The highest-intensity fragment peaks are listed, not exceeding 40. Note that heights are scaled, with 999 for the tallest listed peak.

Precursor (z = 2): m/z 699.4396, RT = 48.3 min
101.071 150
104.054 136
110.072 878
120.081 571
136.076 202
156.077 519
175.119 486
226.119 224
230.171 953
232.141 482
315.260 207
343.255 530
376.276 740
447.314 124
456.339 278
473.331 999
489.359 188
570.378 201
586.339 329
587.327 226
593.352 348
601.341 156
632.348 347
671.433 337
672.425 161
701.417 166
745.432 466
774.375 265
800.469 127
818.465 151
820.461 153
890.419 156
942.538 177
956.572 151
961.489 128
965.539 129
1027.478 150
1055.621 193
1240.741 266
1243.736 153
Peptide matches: {"[+229.1629]-LLLELNAVQR": "90%"}
PTMs: a TMT 6/10/11-plex tag on the N-terminus; Error: +3.0 ppm; Backbone bonds with an ion: 4 of 9; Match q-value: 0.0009; Protein match: Paxillin (Pxn, Q66H76); Residues: 148-157; Precursor neutral mass: 1396.865 Da; Order not fixed by the main ion series: L3-L5, N6-Q9
Ions assigned:
  101.07 immonium Q
  175.12 y1+
  230.17 intact tag
  315.26 a1+
  343.26 b1+
  456.34 b2+
  587.33 y5+
  942.54 y8+
  1055.62 y9+

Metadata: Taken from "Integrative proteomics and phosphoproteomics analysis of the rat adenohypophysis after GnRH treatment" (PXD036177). The sample comes from Rattus norvegicus. Digestion protease: trypsin. Spectra were recorded on Q Exactive HF using HCD fragmentation.